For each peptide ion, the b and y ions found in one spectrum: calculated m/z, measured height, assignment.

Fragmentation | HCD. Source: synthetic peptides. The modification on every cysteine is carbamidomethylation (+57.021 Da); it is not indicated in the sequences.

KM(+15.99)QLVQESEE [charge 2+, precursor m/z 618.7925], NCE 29
x=148.060 y=100.0 y1
x=276.138 y=11.2 b2
x=277.103 y=33.9 y2
x=308.678 y=9.8 b5^2
x=364.135 y=33.9 y3
x=372.707 y=20.2 b6^2
x=404.196 y=10.7 b3
x=437.229 y=23.7 b7^2
x=480.745 y=14.6 b8^2
x=493.178 y=16.1 y4
x=517.280 y=32.4 b4
x=545.266 y=12.3 b9^2
x=616.349 y=99.9 b5
x=621.236 y=27.2 y5
x=720.305 y=4.9 y6
x=744.407 y=37.0 b6
x=833.389 y=1.2 y7
x=873.450 y=33.2 b7
x=960.482 y=24.9 b8
x=1089.525 y=18.4 b9
x=1108.483 y=0.7 y9

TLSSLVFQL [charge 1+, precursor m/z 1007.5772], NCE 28
x=215.139 y=19.9 b2
x=260.160 y=42.7 y2
x=302.171 y=15.9 b3
x=389.203 y=31.7 b4
x=407.229 y=52.2 y3
x=502.287 y=100.0 b5
x=506.297 y=22.8 y4
x=601.356 y=99.1 b6
x=619.381 y=8.1 y5
x=706.413 y=7.2 y6
x=748.424 y=32.3 b7
x=793.445 y=6.0 y7
x=876.483 y=21.5 b8

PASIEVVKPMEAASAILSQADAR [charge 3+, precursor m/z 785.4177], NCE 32
x=169.097 y=26.6 b2
x=175.119 y=8.8 y1
x=246.156 y=49.2 y2
x=256.129 y=29.9 b3
x=324.159 y=1.1 y6^2
x=361.183 y=7.0 y3
x=369.213 y=11.4 b4
x=432.220 y=13.1 y4
x=437.243 y=1.3 y8^2
x=461.274 y=4.0 b9^2
x=498.256 y=28.0 b5
x=560.279 y=20.1 y5
x=591.315 y=2.1 b11^2
x=597.324 y=35.4 b6
x=626.834 y=4.9 b12^2
x=647.311 y=100.0 y6
x=662.352 y=7.7 b13^2
x=696.393 y=35.7 b7
x=705.869 y=10.2 b14^2
x=741.387 y=10.6 b15^2
x=760.395 y=99.2 y7
x=765.883 y=4.2 y15^2
x=824.488 y=5.9 b8
x=829.930 y=12.3 y16^2
x=873.479 y=48.1 y8
x=928.999 y=5.2 y18^2
x=944.516 y=23.3 y9
x=993.520 y=6.8 y19^2
x=1031.548 y=37.0 y10
x=1050.062 y=1.8 y20^2
x=1093.578 y=10.8 y21^2
x=1102.585 y=14.2 y11
x=1129.096 y=5.1 y22^2
x=1173.622 y=7.4 y12
x=1181.623 y=2.8 b11
x=1252.661 y=3.8 b12
x=1302.665 y=4.8 y13
x=1323.698 y=4.2 b13
x=1410.730 y=1.9 b14
x=1481.767 y=5.5 b15
x=1530.758 y=24.9 y15
x=1658.853 y=2.3 y16

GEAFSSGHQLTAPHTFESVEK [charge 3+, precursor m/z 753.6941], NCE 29
x=147.113 y=36.3 y1
x=187.071 y=93.0 b2
x=258.108 y=100.0 b3
x=276.155 y=23.8 y2
x=375.224 y=6.3 y3
x=405.177 y=7.9 b4
x=462.256 y=14.7 y4
x=488.740 y=13.9 y8^2
x=537.267 y=59.2 y9^2
x=572.785 y=8.3 y10^2
x=591.298 y=9.6 y5
x=623.309 y=10.7 y11^2
x=679.851 y=5.6 y12^2
x=710.834 y=6.4 b14^2
x=738.367 y=24.9 y6
x=743.880 y=6.8 y13^2
x=761.358 y=10.7 b15^2
x=812.410 y=23.3 y14^2
x=839.415 y=35.1 y7
x=840.921 y=20.2 y15^2
x=884.437 y=30.3 y16^2
x=899.413 y=7.6 b17^2
x=901.380 y=10.8 b9
x=927.953 y=56.2 y17^2
x=942.929 y=6.6 b18^2
x=976.473 y=16.2 y8
x=1001.487 y=25.7 y18^2
x=1014.464 y=7.9 b10
x=1037.005 y=19.4 y19^2
x=1073.526 y=35.5 y9
x=1115.512 y=7.4 b11
x=1144.563 y=13.1 y10
x=1186.549 y=14.1 b12
x=1245.611 y=14.8 y11
x=1358.695 y=9.8 y12